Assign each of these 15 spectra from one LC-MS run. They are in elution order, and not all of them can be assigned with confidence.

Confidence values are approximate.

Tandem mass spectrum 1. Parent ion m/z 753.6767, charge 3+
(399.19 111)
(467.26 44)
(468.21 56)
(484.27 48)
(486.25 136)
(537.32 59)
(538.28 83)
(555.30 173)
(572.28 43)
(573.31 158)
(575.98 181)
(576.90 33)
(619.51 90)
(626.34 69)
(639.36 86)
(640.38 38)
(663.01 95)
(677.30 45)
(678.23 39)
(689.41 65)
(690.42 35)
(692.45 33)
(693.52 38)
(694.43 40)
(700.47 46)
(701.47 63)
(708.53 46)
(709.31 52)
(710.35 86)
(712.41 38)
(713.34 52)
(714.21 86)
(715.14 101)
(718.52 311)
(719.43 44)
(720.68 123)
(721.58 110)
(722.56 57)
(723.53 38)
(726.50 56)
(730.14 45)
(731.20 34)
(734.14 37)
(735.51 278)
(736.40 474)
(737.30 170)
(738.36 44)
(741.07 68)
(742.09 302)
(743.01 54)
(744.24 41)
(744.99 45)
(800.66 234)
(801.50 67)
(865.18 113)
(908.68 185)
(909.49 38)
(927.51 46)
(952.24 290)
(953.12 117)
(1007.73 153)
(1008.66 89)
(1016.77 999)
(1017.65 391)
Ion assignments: 572.28 y6+ | 701.47 y7+ +E | 575.98 y11++ | 619.51 y12++ +S | 663.01 y13++ +S | 713.34 y14++ +T | 800.66 y16++ +SS | 865.18 y17++ +E | 908.68 y18++ +S | 952.24 y19++ +S | 1016.77 y20++ +Q[+0.9840] | 555.30 b11++ or y6-NH3+ | 1007.73 b20++ or y20-H2O++
Sequence: VQQ[+0.9840]SSESSTSSPSQHEATPGAR
Chance of being right: 55%
Lower-ranked matches: VQQSSESSTSSPSQ[+0.9840]HEATPGAR, probability 15%; VQ[+0.9840]QSSESSTSSPSQHEATPGAR, probability 10%
Localization is not certain.

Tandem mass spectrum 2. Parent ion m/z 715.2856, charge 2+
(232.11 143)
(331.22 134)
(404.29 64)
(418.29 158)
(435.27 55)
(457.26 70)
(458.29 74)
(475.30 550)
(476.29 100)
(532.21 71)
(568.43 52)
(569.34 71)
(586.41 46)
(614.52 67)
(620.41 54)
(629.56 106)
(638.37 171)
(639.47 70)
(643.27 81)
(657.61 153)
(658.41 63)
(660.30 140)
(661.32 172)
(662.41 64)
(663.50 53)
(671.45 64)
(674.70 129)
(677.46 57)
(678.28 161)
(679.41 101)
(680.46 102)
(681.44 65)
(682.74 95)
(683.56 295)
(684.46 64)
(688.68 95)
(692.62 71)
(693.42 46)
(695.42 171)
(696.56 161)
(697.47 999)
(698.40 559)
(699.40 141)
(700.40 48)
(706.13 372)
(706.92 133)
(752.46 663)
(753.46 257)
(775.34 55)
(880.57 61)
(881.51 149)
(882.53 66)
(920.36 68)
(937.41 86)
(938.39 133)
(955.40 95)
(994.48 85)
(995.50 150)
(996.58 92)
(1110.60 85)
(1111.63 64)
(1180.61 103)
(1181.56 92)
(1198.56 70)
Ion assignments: 232.11 y2+ +GR | 331.22 y3+ +V | 418.29 y4+ +S | 475.30 y5+ +G | 638.37 y6+ +Y | 695.42 y7+ +G | 752.46 y8+ +G | 881.51 y9+ +Q[+0.9840] | 995.50 y10+ +N | 1110.60 y11+ +D | 629.56 y12++ +M[+15.9949] | 435.27 b4+ | 678.28 b6+ +NQ[+0.9840] | 955.40 b9+ +GGY | 1198.56 b12+ +GSV | 457.26 y5-H2O+ | 458.29 y5-NH3+ | 620.41 y6-H2O+ | 677.46 y7-H2O+ | 532.21 b5-NH3+ | 660.30 b6-H2O+ | 661.32 b6-NH3+ | 775.34 b8-NH3+ | 937.41 b9-H2O+ | 938.39 b9-NH3+ | 706.13 parent-H2O++ | 476.29 y5+ iso1 | 639.47 y6+ iso1 | 662.41 b6-NH3+ iso1 | 753.46 y8+ iso1 | 882.53 y9+ iso1 | 996.58 y10+ iso1 | 1111.63 y11+ iso1
Sequence: DGM[+15.9949]DNQ[+0.9840]GGYGSVGR
Chance of being right: 85%
Lower-ranked matches: DGM[+15.9949]DN[+0.9840]QGGYGSVGR, probability 15%
Localization is not certain.
Precursor error: -0.6 ppm
Source protein: Heterogeneous nuclear ribonucleoprotein H3 (HNRNPH3, P31942)
Location: 288-301
Species: Homo sapiens

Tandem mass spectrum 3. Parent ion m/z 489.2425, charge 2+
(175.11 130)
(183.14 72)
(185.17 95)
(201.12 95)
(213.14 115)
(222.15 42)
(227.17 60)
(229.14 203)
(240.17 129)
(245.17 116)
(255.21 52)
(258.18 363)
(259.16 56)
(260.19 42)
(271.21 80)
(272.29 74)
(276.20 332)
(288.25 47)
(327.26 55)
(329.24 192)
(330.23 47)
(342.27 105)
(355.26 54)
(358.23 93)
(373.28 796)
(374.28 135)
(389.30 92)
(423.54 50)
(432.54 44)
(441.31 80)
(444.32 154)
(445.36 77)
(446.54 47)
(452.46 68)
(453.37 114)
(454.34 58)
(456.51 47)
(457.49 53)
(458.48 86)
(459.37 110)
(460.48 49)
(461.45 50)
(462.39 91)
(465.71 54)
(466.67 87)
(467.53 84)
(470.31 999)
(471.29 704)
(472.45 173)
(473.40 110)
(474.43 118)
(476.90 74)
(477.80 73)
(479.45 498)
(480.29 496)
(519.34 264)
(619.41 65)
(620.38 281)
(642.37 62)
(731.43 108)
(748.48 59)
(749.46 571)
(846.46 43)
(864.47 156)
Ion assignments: 462.39 y4+ | 519.34 y5+ +G | 620.38 y6+ +T | 749.46 y7+ +E | 864.47 y8+ +D | 229.14 b2+ +LD | 358.23 b3+ +E | 459.37 b4+ +T | 329.24 y3-H2O+ | 444.32 y4-H2O+ | 731.43 y7-H2O+ | 846.46 y8-H2O+ | 441.31 b4-H2O+ | 201.12 a2+
Sequence: LDETGN[+0.9840]SLK
Chance of being right: 95%
Precursor error: -0.9 ppm
Source protein: DNA topoisomerase 2-alpha (TOP2A, P11388)
Location: 279-287
Species: Homo sapiens

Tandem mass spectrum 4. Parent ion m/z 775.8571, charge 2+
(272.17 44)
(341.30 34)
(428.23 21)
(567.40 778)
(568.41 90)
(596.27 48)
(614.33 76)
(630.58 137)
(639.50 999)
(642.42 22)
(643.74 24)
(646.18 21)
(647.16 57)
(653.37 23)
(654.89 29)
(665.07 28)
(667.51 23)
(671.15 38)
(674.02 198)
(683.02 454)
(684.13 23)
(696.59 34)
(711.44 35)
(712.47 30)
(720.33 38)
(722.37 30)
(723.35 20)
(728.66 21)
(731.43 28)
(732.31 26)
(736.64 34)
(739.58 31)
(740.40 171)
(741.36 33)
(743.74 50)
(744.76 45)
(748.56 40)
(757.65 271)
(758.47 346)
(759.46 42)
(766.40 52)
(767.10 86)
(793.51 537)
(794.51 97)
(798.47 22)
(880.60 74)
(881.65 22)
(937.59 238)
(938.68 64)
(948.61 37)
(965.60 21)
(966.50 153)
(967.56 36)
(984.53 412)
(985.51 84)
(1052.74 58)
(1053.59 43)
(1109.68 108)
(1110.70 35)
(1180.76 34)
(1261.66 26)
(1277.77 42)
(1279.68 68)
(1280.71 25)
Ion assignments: 272.17 y2+ +PR | 567.40 y5+ +PPT | 696.59 y6+ +E | 793.51 y7+ +P | 880.60 y8+ +S | 937.59 y9+ +G | 1052.74 y10+ +D | 1109.68 y11+ +G | 1180.76 y12+ +A | 1277.77 y13+ +P | 639.50 y13++ | 683.02 y14++ +S | 614.33 b7+ | 758.47 b9+ +GS | 984.53 b11+ +PE | 1279.68 b14+ +PPT | 630.58 y13-H2O++ | 674.02 y14-H2O++ | 596.27 b7-H2O+ | 653.37 b8-H2O+ | 740.40 b9-H2O+ | 966.50 b11-H2O+ | 1261.66 b14-H2O+ | 767.10 parent-H2O++ | 568.41 y5+ iso1 | 759.46 b9+ iso1 | 794.51 y7+ iso1 | 881.65 y8+ iso1 | 938.68 y9+ iso1 | 985.51 b11+ iso1 | 1110.70 y11+ iso1 | 1280.71 b14+ iso1
Sequence: GQ[+0.9840]SPAGDGSPEPPTPR
Chance of being right: 95%
Precursor error: -0.8 ppm
Source protein: Nucleolar protein 6 (NOL6, Q9H6R4)
Location: 281-296
Species: Homo sapiens

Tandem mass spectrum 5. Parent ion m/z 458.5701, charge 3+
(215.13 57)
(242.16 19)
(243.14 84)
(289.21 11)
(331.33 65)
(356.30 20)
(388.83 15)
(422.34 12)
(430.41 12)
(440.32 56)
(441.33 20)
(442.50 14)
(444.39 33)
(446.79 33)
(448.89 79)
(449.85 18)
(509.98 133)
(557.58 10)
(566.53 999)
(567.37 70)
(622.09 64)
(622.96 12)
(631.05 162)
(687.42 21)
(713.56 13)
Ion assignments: 331.33 y5++ | 509.98 y8++ +LED | 566.53 y9++ +L | 631.05 y10++ +Q[+0.9840] | 243.14 b2+ +LQ[+0.9840] | 444.39 y7-H2O++ | 622.09 y10-H2O++ | 215.13 a2+
Sequence: LQ[+0.9840]LLEDDKENR
Chance of being right: 95%
Precursor error: +3.7 ppm
Source protein: Poly [ADP-ribose] polymerase 1 (PARP1, P09874)
Location: 572-582
Species: Homo sapiens

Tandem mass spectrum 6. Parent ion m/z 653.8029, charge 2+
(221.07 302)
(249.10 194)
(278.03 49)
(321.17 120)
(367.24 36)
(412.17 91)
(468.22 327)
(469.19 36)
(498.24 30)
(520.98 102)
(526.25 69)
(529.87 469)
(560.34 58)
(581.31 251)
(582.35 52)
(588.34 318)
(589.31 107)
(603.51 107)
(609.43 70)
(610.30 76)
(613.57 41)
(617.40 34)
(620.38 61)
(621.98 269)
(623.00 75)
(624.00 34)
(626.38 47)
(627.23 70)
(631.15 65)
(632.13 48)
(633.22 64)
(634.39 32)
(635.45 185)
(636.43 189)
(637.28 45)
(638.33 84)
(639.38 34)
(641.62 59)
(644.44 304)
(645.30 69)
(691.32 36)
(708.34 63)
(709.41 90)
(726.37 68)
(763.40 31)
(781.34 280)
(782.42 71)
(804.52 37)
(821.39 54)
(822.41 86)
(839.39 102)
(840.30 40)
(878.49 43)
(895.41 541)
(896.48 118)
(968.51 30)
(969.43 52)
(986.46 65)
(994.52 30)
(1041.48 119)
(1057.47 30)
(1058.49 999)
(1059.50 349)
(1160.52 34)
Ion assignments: 321.17 y3+ +SSK | 468.22 y4+ +M[+15.9949] | 581.31 y5+ +I | 781.34 y7+ +Q[+0.9840]A | 895.41 y8+ +N | 1058.49 y9+ +Y | 529.87 y9++ | 603.51 y10++ +F | 249.10 b2+ +TF | 412.17 b3+ +Y | 526.25 b4+ +N | 726.37 b6+ +Q[+0.9840]A | 839.39 b7+ +I | 986.46 b8+ +M[+15.9949] | 1160.52 b10+ +SS | 763.40 y7-H2O+ | 1041.48 y9-NH3+ | 520.98 y9-H2O++ | 638.33 b5-NH3+ | 708.34 b6-H2O+ | 709.41 b6-NH3+ | 821.39 b7-H2O+ | 822.41 b7-NH3+ | 968.51 b8-H2O+ | 969.43 b8-NH3+ | 221.07 a2+ | 498.24 a4+ | 627.23 a5+ | 644.44 parent-H2O++ | 469.19 y4+ iso1 | 582.35 y5+ iso1 | 639.38 b5-NH3+ iso1 | 782.42 y7+ iso1 | 840.30 b7+ iso1 | 896.48 y8+ iso1 | 1059.50 y9+ iso1
Sequence: TFYNQ[+0.9840]AIM[+15.9949]SSK
Chance of being right: 98%
Precursor error: +0.1 ppm
Source protein: Methylcrotonoyl-CoA carboxylase beta chain, mitochondrial (MCCC2, Q9HCC0)
Location: 194-204
Species: Homo sapiens

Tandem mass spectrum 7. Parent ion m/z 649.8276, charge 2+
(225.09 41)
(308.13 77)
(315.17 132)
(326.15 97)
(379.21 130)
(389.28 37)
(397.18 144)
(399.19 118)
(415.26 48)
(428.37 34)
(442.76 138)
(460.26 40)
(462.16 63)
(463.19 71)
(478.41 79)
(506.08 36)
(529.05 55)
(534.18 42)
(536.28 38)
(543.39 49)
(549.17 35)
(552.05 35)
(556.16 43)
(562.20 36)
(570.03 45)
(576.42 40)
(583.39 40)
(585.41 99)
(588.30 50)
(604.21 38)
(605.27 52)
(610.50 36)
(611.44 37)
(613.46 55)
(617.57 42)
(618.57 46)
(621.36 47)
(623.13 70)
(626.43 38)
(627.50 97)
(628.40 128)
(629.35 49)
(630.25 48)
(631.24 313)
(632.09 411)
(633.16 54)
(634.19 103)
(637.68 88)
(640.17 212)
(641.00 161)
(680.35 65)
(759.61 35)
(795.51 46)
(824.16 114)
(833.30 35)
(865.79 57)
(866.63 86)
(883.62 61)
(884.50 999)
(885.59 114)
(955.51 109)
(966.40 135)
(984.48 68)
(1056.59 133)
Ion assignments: 315.17 y3+ +PAK | 428.37 y4+ +I | 543.39 y5+ +N[+0.9840] | 884.50 y8+ +PDE | 442.76 y8++ | 955.51 y9+ +A | 478.41 y9++ | 1056.59 y10+ +T | 585.41 y11++ +L | 415.26 b4+ | 627.50 b6+ +PD | 984.48 b9+ +EN[+0.9840]I | 225.09 b2-H2O+ | 326.15 b3-H2O+ | 397.18 b4-H2O+ | 966.40 b9-H2O+ | 885.59 y8+ iso1
Sequence: ELTAPDEN[+0.9840]IPAK
Chance of being right: 98%
Precursor error: +0.4 ppm
Source protein: DNA topoisomerase 1 (TOP1, P11387)
Location: 604-615
Species: Homo sapiens

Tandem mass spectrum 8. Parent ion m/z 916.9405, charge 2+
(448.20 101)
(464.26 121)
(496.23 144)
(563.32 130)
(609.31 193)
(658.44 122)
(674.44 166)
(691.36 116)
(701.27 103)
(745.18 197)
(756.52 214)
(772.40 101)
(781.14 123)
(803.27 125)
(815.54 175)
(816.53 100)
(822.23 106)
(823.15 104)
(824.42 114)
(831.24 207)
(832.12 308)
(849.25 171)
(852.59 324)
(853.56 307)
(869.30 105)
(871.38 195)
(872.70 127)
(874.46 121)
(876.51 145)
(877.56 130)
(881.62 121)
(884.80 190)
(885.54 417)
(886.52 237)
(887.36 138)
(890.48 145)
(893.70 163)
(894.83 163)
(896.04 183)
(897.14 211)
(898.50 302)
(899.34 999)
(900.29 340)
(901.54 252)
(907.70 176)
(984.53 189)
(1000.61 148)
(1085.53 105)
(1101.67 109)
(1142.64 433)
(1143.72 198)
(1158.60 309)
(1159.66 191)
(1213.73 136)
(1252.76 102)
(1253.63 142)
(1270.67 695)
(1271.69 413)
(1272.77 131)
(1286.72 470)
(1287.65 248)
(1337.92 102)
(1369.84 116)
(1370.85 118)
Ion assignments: 772.40 y6+ | 901.54 y7+ +E | 1000.61 y8+ +V | 1101.67 y9+ +T | 1158.60 y10+ +G | 1286.72 y12+ +GA | 832.12 y15++ +NYV | 881.62 y16++ +V | 448.20 b4+ | 658.44 b7-NH3+ | 815.54 b9-H2O+ | 1159.66 y10+ iso1 | 1287.65 y12+ iso1
Sequence: AVNYVGAGTVEFIM[+31.9898]DSK
Chance of being right: 85%
Precursor error: +0.1 ppm
Source protein: Methylcrotonoyl-CoA carboxylase subunit alpha, mitochondrial (MCCC1, Q96RQ3)
Location: 312-328
Species: Homo sapiens

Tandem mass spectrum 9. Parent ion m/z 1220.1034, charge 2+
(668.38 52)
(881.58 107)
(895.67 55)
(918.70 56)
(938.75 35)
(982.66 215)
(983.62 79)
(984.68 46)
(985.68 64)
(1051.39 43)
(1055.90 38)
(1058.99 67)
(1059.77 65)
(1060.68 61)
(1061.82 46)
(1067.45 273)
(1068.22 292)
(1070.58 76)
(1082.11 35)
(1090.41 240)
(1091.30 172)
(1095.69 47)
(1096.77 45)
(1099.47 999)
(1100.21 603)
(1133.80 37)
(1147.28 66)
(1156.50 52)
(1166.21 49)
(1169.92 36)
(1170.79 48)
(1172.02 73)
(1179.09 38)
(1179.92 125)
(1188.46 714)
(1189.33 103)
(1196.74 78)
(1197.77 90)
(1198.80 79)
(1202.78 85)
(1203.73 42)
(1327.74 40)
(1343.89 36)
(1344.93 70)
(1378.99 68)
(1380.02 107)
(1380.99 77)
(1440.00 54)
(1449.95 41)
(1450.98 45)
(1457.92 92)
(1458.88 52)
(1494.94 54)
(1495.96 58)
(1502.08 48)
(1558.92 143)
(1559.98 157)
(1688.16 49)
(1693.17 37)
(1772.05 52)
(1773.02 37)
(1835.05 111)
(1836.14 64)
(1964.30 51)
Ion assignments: 668.38 y6+ | 895.67 y8+ +NL | 982.66 y9+ +S | 1095.69 y10+ +I | 1196.74 y11+ +T | 1343.89 y12+ +F | 1558.92 y15+ +GGT | 1835.05 y17+ +FQ[+0.9840] | 1051.39 y19++ +HE | 1099.47 y20++ +P | 881.58 b7+ | 1457.92 b13+ | 1772.05 b16+ +SNL | 1327.74 b12-NH3+ | 983.62 y9+ iso1 | 1458.88 b13+ iso1 | 1559.98 y15+ iso1 | 1773.02 b16+ iso1 | 1836.14 y17+ iso1
Sequence: LQPHEFQ[+0.9840]GGTFTISNLGM[+15.9949]FGIK
Chance of being right: 95%
Precursor error: -0.7 ppm
Source protein: Dihydrolipoyllysine-residue acetyltransferase component of pyruvate dehydrogenase complex, mitochondrial (DLAT, P10515)
Location: 553-574
Species: Homo sapiens

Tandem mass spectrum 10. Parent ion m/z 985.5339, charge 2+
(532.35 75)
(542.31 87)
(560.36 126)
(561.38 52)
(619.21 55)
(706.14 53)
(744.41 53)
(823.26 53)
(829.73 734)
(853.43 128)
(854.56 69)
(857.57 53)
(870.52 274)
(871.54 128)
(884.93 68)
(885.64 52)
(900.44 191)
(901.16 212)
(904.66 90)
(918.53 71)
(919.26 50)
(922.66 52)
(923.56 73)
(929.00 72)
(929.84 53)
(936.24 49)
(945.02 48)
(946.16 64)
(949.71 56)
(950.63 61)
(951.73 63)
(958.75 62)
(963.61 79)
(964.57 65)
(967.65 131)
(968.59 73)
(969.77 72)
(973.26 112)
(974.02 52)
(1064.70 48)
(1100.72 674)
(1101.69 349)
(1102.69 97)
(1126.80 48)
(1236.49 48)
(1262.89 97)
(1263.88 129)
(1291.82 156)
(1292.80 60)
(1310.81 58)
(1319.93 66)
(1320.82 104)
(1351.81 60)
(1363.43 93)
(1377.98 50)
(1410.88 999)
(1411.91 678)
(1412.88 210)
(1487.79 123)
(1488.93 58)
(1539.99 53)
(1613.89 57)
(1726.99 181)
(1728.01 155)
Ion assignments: 904.66 y8+ | 1100.72 y10+ +PV | 1410.88 y13+ +PNV | 706.14 y13++ | 1539.99 y14+ +Q[+0.9840] | 900.44 y16++ +PY | 929.00 y17++ +G | 560.36 b5+ | 870.52 b8+ +PNV | 967.65 b9+ +P | 1351.81 b13+ | 1613.89 b15+ +YV | 1726.99 b16+ +I | 542.31 b5-H2O+ | 853.43 b8-NH3+ | 950.63 b9-NH3+ | 532.35 a5+ | 561.38 b5+ iso1 | 854.56 b8-NH3+ iso1 | 871.54 b8+ iso1 | 968.59 b9+ iso1 | 1101.69 y10+ iso1 | 1411.91 y13+ iso1 | 1728.01 b16+ iso1
Sequence: IGPYQ[+0.9840]PNVPVGIDYVIPK
Chance of being right: 95%
Precursor error: -1.4 ppm
Source protein: Matrin-3 (MATR3, P43243)
Location: 781-798
Species: Homo sapiens

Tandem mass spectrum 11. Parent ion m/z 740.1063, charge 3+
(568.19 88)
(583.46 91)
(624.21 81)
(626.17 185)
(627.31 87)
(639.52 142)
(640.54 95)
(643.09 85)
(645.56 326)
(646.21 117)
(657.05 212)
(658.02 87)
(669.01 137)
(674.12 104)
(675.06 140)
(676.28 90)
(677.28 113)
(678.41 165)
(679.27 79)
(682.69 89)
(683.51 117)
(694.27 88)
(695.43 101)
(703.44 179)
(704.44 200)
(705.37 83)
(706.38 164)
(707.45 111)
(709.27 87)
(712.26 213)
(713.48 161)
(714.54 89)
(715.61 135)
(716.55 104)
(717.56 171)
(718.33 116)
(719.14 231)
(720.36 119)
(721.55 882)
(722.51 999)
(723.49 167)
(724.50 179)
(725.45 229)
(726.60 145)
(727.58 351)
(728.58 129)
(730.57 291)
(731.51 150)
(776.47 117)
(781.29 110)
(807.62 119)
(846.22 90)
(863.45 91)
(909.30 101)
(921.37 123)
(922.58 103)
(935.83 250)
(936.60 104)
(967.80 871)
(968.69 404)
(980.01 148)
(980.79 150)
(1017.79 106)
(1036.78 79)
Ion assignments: nothing assigned
Sequence: no confident match

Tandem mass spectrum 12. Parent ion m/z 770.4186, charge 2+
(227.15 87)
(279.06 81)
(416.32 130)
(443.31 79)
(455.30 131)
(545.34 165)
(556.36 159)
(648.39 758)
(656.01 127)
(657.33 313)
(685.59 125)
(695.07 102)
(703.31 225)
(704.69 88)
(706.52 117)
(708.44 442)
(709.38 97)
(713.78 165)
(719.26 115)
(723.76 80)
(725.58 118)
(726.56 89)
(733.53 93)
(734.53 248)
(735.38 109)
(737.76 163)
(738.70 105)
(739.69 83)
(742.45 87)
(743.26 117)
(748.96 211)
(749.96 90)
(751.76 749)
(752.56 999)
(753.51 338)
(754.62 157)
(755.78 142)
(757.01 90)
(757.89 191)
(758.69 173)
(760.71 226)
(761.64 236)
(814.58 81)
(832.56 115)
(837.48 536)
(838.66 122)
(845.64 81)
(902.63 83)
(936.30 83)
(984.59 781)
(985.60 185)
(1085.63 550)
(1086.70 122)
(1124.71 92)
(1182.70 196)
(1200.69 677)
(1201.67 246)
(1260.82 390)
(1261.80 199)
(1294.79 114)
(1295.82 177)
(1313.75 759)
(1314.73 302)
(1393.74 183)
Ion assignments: 416.32 y4+ | 545.34 y5+ +Q[+0.9840] | 708.44 y6+ +Y | 837.48 y7+ +E | 984.59 y8+ +F | 1085.63 y9+ +T | 1200.69 y10+ +D | 1313.75 y11+ +L | 657.33 y11++ | 227.15 b2+ +LL | 455.30 b4+ +LD | 556.36 b5+ +T | 703.31 b6+ +F | 832.56 b7+ +E | 1124.71 b9+ +YQ[+0.9840] | 1294.79 b11+ +GL | 1393.74 b12+ +V | 814.58 b7-H2O+ | 761.64 parent-H2O++ | 709.38 y6+ iso1 | 838.66 y7+ iso1 | 985.60 y8+ iso1 | 1086.70 y9+ iso1 | 1201.67 y10+ iso1 | 1314.73 y11+ iso1
Sequence: LLLDTFEYQ[+0.9840]GLVK
Chance of being right: 99%
Precursor error: -0.4 ppm
Source protein: Centromere protein V (CENPV, Q7Z7K6)
Location: 135-147
Species: Homo sapiens

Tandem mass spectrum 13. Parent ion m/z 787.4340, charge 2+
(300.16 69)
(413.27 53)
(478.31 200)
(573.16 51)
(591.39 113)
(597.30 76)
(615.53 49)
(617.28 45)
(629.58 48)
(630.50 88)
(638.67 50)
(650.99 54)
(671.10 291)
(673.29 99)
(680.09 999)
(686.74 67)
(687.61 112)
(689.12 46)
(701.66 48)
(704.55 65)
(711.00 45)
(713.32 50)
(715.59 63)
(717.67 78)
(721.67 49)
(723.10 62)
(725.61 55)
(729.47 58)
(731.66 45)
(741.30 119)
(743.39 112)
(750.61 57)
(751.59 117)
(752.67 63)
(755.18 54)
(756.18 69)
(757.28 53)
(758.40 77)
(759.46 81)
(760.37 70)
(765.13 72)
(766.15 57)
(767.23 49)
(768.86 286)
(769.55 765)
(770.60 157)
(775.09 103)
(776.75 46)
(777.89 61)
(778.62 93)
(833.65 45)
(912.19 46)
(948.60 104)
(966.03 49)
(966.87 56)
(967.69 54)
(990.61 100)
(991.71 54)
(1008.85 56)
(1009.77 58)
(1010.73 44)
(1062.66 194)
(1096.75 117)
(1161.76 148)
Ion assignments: 478.31 y4+ | 591.39 y5+ +L | 704.55 y6+ +L | 833.65 y7+ +Q[+0.9840] | 948.60 y8+ +D | 1062.66 y9+ +N | 1161.76 y10+ +V | 300.16 b3+ +DLA | 413.27 b4+ +L | 1096.75 b10+ | 778.62 parent-H2O++
Sequence: DLALVNDQ[+0.9840]LLGFVR
Chance of being right: 98%
Precursor error: +1.5 ppm
Source protein: Sister chromatid cohesion protein PDS5 homolog A (PDS5A, Q29RF7)
Location: 391-404
Species: Homo sapiens

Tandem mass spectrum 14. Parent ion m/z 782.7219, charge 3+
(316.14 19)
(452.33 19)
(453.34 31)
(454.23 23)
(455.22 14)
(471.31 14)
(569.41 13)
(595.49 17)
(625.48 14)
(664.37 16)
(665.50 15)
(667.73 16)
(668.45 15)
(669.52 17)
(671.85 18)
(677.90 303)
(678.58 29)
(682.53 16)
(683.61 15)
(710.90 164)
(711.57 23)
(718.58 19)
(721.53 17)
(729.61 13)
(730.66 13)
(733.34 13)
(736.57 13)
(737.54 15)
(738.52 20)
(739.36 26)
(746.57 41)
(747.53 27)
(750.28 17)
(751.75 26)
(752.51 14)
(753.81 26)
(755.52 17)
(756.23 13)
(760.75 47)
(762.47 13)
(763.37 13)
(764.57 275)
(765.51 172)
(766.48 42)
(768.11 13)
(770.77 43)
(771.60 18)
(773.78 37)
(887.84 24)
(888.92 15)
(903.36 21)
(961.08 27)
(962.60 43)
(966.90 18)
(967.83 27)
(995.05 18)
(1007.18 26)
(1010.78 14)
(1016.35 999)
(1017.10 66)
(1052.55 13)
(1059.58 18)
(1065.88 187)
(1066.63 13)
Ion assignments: 967.83 y17++ | 1016.35 y18++ +P | 677.90 y18+++ | 1065.88 y19++ +V | 710.90 y19+++ | 1007.18 y18-H2O++
Sequence: SEVPEDLAGFIELFQ[+0.9840]TPSHTK
Chance of being right: 70%

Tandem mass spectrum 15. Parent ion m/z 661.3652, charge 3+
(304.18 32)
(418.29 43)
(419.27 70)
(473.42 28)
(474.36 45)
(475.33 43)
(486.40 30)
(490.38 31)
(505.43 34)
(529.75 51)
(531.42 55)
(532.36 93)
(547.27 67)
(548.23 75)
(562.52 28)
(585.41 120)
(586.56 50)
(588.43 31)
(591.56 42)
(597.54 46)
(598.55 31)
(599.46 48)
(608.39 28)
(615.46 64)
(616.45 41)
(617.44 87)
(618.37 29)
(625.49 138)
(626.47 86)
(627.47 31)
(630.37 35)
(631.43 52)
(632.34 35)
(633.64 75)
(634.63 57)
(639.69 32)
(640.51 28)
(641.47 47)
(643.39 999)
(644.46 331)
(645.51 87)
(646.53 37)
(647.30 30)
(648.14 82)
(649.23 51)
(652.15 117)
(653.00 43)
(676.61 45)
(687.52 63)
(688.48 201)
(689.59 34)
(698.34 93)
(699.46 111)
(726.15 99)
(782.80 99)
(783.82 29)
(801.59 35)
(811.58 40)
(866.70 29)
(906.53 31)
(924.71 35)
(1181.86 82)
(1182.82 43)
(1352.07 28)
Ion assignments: 304.18 y2+ +Q[+0.9840]R | 419.27 y3+ +D | 532.36 y4+ +L | 631.43 y5+ +V | 688.48 y6+ +G | 801.59 y7+ +I | 699.46 y12++ | 486.40 b5+ | 585.41 b6+ +V | 698.34 b7+ +I | 811.58 b8+ +L | 924.71 b9+ +L | 1181.86 b11+ +QE | 591.56 b11++ | 648.14 b12++ +I | 676.61 b13++ +G | 726.15 b14++ +V | 782.80 b15++ +L | 689.59 y6+ iso1 | 1182.82 b11+ iso1
Sequence: AVDEAVILLQEIGVLDQ[+0.9840]R
Chance of being right: 95%
Precursor error: +0.3 ppm
Source protein: ATP-dependent RNA helicase DHX30 (DHX30, Q7L2E3)
Location: 847-864
Species: Homo sapiens

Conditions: Source species: Homo sapiens. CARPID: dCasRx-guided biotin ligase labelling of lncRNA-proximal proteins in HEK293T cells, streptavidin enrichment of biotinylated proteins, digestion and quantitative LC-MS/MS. Recorded for this sample: strain: HEK293T; material: cells; treatment: bait: MALAT1-targeting guide RNA; method: CARPID proximity labelling, LC-MS/MS. Proteins were digested with trypsin. Low-resolution MS/MS; allow 0.5 m/z on fragment masses.